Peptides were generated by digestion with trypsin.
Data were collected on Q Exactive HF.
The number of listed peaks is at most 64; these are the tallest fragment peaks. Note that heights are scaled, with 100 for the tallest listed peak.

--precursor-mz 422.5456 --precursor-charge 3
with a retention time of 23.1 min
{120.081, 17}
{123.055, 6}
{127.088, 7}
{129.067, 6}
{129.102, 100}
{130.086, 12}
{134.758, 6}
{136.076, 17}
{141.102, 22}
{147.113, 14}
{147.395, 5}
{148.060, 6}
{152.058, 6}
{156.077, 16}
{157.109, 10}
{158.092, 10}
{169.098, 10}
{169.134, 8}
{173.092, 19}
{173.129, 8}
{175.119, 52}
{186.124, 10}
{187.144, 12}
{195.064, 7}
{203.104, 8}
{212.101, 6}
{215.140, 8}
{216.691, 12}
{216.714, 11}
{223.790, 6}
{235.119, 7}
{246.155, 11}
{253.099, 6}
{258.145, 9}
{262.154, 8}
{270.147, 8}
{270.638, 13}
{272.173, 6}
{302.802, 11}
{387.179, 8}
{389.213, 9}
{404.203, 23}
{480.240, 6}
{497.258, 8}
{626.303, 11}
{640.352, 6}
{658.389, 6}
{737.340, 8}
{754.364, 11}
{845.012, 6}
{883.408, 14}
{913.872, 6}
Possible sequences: {"PATLEQENHAR": "secure"}
Calculated monoisotopic mass: 1264.6160 Da; Precursor mass error: -0.8 ppm; Matched intensity: 28%; Cleavages seen: 8 of 10; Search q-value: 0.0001; Observed mass: 1264.615 Da; Specificity: one end was not made by the enzyme
Fragment matches:
{120.081, 17} = ?
{123.055, 6} = ?
{127.088, 7} = ?
{129.067, 6} = ?
{129.102, 100} = ?
{130.086, 12} = ?
{134.758, 6} = ?
{136.076, 17} = ?
{141.102, 22} = a2
{147.113, 14} = ?
{147.395, 5} = ?
{148.060, 6} = ?
{152.058, 6} = ?
{156.077, 16} = ?
{157.109, 10} = y1-H2O
{158.092, 10} = y1-NH3
{169.098, 10} = b2
{169.134, 8} = ?
{173.092, 19} = ?
{173.129, 8} = ?
{175.119, 52} = y1
{186.124, 10} = ?
{187.144, 12} = ?
{195.064, 7} = ?
{203.104, 8} = ?
{212.101, 6} = ?
{215.140, 8} = ?
{216.691, 12} = ?
{216.714, 11} = ?
{223.790, 6} = ?
{235.119, 7} = ?
{246.155, 11} = y2
{253.099, 6} = ?
{258.145, 9} = ?
{262.154, 8} = ?
{270.147, 8} = b3
{270.638, 13} = ?
{272.173, 6} = ?
{302.802, 11} = ?
{387.179, 8} = ?
{389.213, 9} = ?
{404.203, 23} = ?
{480.240, 6} = y4-NH3
{497.258, 8} = y4
{626.303, 11} = y5
{640.352, 6} = ?
{658.389, 6} = ?
{737.340, 8} = y6-NH3
{754.364, 11} = y6
{845.012, 6} = ?
{883.408, 14} = b8
{913.872, 6} = ?